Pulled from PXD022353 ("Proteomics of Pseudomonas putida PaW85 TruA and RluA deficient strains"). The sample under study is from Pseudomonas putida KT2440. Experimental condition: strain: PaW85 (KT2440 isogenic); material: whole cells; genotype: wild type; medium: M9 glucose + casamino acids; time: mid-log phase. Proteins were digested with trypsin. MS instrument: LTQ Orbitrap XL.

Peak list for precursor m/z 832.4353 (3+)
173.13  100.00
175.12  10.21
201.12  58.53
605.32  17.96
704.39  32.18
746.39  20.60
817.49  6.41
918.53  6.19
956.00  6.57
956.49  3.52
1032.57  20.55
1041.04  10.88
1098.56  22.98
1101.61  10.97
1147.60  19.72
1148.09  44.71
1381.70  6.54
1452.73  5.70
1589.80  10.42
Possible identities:
- TVVDGIAHIHASFN[+0.9840]NTIVTITDR, probability 95%
Matched intensity: 92% | Bonds covered: 14 of 22 | From protein: Small ribosomal subunit protein uS11 (rpsK, P59374) | Position in protein: 15-37 | Taxon: Pseudomonas putida | Order not fixed by the main ion series: T1-V2, G5-I6, A7-I9, S12-F13, T19-D22
Ion assignments:
173.13  100.00 [a(2)]
175.12  10.21 [y(1)]
201.12  58.53 [b(2)]
605.32  17.96 [y(5)]
704.39  32.18 [y(6)]
746.39  20.60 [none]
817.49  6.41 [y(7)]
918.53  6.19 [y(8)]
956.00  6.57 [y(17)(2+)]
956.49  3.52 [none]
1032.57  20.55 [y(9)]
1041.04  10.88 [y(19)(2+)]
1098.56  22.98 [y(20)(2+)]
1101.61  10.97 [none]
1147.60  19.72 [y(10)]
1148.09  44.71 [y(21)(2+)]
1381.70  6.54 [y(12)]
1452.73  5.70 [y(13)]
1589.80  10.42 [y(14)]